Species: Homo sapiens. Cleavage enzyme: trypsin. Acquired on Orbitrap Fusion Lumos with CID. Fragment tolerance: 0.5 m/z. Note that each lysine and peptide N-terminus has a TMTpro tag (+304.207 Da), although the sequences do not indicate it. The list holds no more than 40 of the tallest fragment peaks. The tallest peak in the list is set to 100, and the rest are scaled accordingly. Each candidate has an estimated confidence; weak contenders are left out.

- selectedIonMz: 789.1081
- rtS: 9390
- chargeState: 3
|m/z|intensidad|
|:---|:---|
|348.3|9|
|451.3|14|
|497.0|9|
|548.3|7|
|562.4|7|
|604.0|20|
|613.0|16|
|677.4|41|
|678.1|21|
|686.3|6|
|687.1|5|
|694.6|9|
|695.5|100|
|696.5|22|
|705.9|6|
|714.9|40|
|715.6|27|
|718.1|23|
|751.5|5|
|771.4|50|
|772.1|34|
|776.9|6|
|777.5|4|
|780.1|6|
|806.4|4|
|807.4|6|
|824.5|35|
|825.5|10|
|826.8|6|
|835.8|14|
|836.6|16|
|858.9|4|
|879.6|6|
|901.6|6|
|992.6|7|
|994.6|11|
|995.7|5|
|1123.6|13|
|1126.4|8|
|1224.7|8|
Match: AIFDQLMTFGIEPFK, probability 0.99
Formula: C100[13C]14H175N19[15N]4O28S
Mass error: -1.0 ppm
Explained intensity: 69%
Bond coverage: 10 of 14
Organism: Homo sapiens
Measured neutral mass: 2364.302 Da
Residues whose order the peaks leave open: A1-D4, P13-F14
Fragment ions: y1+ at 451.3 | y3+ at 695.5 | y4+ at 824.5 | y6+ at 994.6 | b4+ at 751.5 | b5+ at 879.6 | b6+ at 992.6 | b6++ at 497.0 | b7+ at 1123.6 | b8+ at 1224.7 | b9++ at 686.3 | b10++ at 714.9 | b11++ at 771.4 | b12++ at 835.8 | y4-H2O+ at 806.4 | b8-H2O++ at 604.0 | b10-H2O++ at 705.9 | a1+ or y3++ at 348.3 | b8++ or y8-H2O++ at 613.0 | y3-H2O+ or b9-H2O++ at 677.4 | y3+ iso1 at 696.5 | y4+ iso1 at 825.5